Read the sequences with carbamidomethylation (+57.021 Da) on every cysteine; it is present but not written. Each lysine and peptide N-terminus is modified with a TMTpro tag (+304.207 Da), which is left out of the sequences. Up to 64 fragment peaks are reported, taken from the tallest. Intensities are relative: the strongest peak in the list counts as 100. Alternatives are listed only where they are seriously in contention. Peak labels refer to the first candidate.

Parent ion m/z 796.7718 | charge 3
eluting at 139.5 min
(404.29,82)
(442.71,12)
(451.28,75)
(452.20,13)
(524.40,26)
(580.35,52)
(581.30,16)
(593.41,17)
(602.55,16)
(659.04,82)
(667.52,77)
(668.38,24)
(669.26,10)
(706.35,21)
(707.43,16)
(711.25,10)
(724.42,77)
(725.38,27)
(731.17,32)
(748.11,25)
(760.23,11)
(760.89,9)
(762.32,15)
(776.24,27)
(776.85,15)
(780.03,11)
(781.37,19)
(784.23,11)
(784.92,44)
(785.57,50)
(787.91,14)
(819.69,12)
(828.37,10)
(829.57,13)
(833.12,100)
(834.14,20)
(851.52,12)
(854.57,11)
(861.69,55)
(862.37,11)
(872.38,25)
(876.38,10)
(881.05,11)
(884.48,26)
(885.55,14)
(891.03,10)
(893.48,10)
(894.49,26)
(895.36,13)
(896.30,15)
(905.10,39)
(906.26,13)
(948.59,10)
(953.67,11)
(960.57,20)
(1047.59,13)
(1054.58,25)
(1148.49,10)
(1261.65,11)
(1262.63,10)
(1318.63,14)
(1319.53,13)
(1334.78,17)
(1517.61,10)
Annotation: y1 +K = 451.28; y2 +E = 580.35; y3 +S = 667.52; y4 +G = 724.42; y6 +GL = 894.49; y7 +C = 1054.58; b1 +V = 404.29; b5 = 785.57; b6 +V = 884.48; b7 +Y = 1047.59; b10 +SSL = 1334.78; b11^2+ +C = 748.11; b13^2+ +GL = 833.12; b14^2+ +G = 861.69; b15^2+ +S = 905.10; y4-H2O = 706.35; b9-H2O^2+ = 602.55; b10-H2O^2+ = 659.04; b16-H2O^2+ = 960.57; y1 13C = 452.20; y2 13C = 581.30; y3 13C = 668.38; y4 13C = 725.38; b6 13C = 885.55; y6 13C = 895.36
Candidate peptides:
* VPGNIVYSSLCGLGSEK (99%)
Matched intensity: 63%; Protein match: BCL-6 corepressor (BCOR, Q6W2J9); Residues: 84-100; Organism: Homo sapiens; Precursor neutral mass: 2387.294 Da

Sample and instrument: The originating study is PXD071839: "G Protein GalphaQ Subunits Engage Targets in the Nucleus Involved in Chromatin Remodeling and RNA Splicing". Derived from Homo sapiens. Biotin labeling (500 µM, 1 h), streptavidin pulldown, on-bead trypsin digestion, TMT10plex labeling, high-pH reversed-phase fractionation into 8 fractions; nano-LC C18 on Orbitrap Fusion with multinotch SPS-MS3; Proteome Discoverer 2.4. Conditions of this sample: strain: HEK293A; material: cells; extract: streptavidin pulldown of biotinylated proteins; multiplexed conditions: Galphaq(Q209L)-TurboID, Galphaq(wild type)-TurboID, TurboID-CaaX control. The peptides come from proteins digested with trypsin. MS/MS on Orbitrap Fusion, fragmentation by CID. Fragment masses are of low resolution, good to about 0.5 m/z.